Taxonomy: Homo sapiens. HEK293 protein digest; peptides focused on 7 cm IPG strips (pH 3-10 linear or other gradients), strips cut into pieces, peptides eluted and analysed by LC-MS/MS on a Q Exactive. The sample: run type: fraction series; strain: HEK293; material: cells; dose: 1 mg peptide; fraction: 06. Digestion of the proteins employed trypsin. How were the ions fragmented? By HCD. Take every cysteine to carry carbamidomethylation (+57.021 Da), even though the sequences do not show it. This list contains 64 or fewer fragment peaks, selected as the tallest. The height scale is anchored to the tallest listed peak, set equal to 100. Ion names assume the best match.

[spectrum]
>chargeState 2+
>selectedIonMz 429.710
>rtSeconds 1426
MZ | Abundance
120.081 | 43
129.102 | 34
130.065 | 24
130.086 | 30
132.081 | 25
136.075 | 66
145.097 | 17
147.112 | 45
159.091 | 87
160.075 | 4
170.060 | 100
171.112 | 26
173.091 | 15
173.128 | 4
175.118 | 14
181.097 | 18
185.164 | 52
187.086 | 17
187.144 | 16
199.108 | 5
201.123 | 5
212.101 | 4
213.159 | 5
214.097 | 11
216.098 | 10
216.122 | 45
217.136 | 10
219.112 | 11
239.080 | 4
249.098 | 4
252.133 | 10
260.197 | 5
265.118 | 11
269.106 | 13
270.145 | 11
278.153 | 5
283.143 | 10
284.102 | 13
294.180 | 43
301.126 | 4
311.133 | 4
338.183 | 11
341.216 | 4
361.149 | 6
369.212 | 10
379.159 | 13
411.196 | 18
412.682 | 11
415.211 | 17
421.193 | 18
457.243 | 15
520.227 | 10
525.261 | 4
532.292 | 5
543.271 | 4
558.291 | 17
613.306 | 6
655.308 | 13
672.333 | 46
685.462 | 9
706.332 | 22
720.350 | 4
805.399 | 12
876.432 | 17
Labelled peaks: y1 +K = 147.112, y2 +F = 294.180, y3 +Y = 457.243, y4 +T = 558.291, y5 +N = 672.333, b2 +WN = 301.126, y1-H2O = 129.102, y1-NH3 = 130.086, y5-NH3 = 655.308, b2-NH3 = 284.102, precursor-NH3^2 = 421.193, int. NTY-H2O = 361.149, int. NTY = 379.159, F immonium = 120.081, Y immonium = 136.075, W immonium = 159.091
Best match: WNTYFK (very strong)
Mods: none
Elemental formula: C43H55N9O10
Calculated mass: 857.4072 Da
Explained intensity: 42%
Backbone bonds with an ion: 5 of 5
From protein: TBC1 domain family member 13 (TBC1D13, Q9NVG8)
Probably mixed in: LVPTAVYQHMK, 3+, precursor 429.57. Ions: b2 = 213.159, y2 = 278.153, y3 = 415.211, y4 = 543.271, y5 = 706.332, y6 = 805.399, y7 = 876.432